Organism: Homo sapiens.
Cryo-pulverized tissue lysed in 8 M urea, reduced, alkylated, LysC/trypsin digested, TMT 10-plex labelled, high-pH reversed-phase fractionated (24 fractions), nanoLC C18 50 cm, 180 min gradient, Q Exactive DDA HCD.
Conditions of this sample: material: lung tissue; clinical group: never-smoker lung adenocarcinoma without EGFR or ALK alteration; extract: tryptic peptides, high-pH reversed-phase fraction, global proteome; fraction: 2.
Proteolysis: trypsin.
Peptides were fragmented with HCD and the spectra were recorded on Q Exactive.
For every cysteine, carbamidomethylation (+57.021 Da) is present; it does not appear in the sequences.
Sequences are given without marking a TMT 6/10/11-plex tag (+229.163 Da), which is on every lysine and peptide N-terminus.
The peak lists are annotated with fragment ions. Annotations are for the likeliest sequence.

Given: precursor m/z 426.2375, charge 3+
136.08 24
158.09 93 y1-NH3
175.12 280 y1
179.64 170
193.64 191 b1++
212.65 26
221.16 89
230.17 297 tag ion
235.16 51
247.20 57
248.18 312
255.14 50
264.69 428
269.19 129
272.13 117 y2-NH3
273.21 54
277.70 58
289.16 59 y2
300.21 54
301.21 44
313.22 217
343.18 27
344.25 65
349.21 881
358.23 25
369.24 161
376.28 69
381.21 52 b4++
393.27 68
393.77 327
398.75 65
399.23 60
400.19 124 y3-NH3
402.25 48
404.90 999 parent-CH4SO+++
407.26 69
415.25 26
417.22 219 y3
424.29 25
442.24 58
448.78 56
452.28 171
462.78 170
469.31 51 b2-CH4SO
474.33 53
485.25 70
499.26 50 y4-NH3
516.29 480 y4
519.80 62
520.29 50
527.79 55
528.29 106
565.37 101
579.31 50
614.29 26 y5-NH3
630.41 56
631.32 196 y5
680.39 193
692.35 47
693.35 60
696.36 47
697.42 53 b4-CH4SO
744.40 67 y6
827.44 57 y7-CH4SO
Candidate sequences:
#1 RM[Oxidation]IDVQNR (0.99)
Formula: C49[13C]4H94N17[15N]O16S
Mass error: -1.1 ppm
From protein: GDP-L-fucose synthase (GFUS, Q13630)
Observed mass: 1275.691 Da